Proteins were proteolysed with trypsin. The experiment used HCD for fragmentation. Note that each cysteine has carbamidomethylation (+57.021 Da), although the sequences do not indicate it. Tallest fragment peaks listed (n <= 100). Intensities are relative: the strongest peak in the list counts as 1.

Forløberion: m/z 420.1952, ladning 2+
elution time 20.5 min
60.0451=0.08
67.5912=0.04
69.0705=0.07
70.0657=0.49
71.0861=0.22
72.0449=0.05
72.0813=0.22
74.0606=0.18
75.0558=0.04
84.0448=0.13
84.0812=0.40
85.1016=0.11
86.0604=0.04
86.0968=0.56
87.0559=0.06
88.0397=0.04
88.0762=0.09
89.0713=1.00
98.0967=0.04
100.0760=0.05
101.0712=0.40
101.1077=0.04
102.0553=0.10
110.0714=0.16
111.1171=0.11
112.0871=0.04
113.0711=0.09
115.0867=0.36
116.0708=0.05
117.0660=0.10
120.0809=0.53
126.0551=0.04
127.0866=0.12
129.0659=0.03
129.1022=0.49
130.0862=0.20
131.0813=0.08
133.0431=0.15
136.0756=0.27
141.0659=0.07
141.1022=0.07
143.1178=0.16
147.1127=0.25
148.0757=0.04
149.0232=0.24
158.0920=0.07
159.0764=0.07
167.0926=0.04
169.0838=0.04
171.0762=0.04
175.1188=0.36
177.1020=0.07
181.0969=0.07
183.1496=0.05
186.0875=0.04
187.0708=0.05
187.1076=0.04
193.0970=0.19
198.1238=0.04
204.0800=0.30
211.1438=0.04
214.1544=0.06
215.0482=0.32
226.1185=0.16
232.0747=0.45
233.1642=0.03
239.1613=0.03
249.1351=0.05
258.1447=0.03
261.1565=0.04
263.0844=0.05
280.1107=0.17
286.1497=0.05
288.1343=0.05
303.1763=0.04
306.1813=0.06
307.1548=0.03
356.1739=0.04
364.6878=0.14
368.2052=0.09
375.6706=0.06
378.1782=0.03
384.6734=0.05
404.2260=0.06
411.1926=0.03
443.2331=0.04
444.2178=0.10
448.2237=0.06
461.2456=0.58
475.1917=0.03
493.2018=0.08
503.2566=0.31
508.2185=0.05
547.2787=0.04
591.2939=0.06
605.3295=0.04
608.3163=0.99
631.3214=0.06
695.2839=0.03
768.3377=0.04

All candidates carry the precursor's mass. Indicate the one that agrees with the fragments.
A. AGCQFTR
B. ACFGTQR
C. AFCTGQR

ACFGTQR, listed as B.

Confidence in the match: firm, 99%
Annotated peaks: 74.0606 [imm T] | 84.0448 [imm Q-NH3] | 101.0712 [imm Q] | 112.0871 [imm R-NH3] | 120.0809 [imm F] | 133.0431 [imm C(cam)] | 158.0920 [y1-NH3] | 175.1188 [y1] | 204.0800 [a2] | 232.0747 [b2] | 286.1497 [y2-NH3] | 303.1763 [y2] | 375.6706 [y6-H2O^2+] | 384.6734 [y6^2+] | 404.2260 [y3] | 411.1926 [prec-H2O^2+] | 443.2331 [y4-H2O] | 444.2178 [y4-NH3] | 461.2456 [y4] | 591.2939 [y5-NH3] | 608.3163 [y5] | 768.3377 [y6]